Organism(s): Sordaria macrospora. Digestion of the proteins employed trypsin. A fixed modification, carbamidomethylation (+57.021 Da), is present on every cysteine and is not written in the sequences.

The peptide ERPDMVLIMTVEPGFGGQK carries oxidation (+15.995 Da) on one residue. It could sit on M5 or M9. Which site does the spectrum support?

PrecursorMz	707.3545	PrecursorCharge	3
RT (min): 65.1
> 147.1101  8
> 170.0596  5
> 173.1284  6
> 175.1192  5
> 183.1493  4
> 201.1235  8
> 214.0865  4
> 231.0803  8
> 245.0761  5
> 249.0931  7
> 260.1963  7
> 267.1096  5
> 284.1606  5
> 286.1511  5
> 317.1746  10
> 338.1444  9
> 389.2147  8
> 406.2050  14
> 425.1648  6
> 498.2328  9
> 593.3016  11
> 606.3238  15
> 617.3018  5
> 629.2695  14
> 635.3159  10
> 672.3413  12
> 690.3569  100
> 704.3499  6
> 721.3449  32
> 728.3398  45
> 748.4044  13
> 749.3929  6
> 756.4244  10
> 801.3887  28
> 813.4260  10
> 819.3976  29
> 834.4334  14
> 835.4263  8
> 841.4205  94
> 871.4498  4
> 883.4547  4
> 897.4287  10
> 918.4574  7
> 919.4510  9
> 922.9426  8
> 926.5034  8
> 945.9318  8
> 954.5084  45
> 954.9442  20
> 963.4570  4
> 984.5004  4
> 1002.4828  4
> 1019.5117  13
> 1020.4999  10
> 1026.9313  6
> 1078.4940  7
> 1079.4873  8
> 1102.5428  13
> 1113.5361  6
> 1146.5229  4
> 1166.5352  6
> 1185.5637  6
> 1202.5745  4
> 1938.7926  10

There is a fit between b6+ at 728.3398, b7+ at 841.4205 and b8+ at 954.5084 and M9, and none between b6+ at 728.3398, b7+ at 841.4205 and b8+ at 954.5084 and M5. The site turns out to be M9: ERPDMVLIM(+15.99)TVEPGFGGQK.

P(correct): 99%
Interpreted peaks: {"y7+": 690.3569, "b7+": 841.4205, "b6+": 728.3398, "b8+": 954.5084, "y8+": 819.3976, "y8-H2O+": 801.3887, "b5+": 629.2695, "y10+": 1019.5117, "y11-CH4SO+": 1102.5428, "y6+": 593.3016, "a7+": 813.4260, "b4+": 498.2328, "y4+": 389.2147, "y1+": 147.1101, "TV internal": 201.1235, "y9+": 918.4574, "b10-NH3+": 1185.5637, "y11+": 1166.5352, "TV-CO internal": 173.1284, "b2+": 286.1511, "b10+": 1202.5745, "y10-NH3+": 1002.4828}
Looks chimeric with: EHAPSIIFM(+15.99)DEIDSIGSSR, 3+, precursor 707.34. Ions: y1+ 175.1192, b2+ 267.1096, b3+ 338.1444, y4+ 406.2050, b6+ 635.3159, y7+ 721.3449, y8+ 834.4334, y10+ 1078.4940